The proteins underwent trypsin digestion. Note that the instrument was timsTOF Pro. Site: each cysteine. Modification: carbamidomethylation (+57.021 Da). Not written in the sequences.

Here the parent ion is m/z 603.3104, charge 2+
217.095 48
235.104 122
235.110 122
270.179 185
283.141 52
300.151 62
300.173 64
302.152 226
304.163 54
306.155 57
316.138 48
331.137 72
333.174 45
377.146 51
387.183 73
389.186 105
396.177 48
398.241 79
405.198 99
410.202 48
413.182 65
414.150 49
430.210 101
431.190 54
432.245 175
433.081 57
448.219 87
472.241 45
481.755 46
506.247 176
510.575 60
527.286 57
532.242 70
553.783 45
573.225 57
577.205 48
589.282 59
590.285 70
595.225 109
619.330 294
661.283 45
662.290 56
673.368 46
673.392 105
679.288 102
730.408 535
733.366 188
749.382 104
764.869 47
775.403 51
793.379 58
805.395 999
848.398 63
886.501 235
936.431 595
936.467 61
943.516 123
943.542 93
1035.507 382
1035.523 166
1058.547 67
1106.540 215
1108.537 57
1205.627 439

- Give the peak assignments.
  y3 +EEK (405.198), y4 +T (506.247), y5 +L (619.330), y7 +GE (805.395), y8 +M (936.431), y9 +V (1035.507), y10 +A (1106.540), b3 +VAV (270.179), internal-AVM (302.152)

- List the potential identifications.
  VAVMGELTEEK
Certainty: almost certain
Close rivals: none

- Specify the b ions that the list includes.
  b3.

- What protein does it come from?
  Dual-specificity RNA pseudouridine synthase RluF (CCNA_00898, A0A0H3C4W2), residues 159 to 169.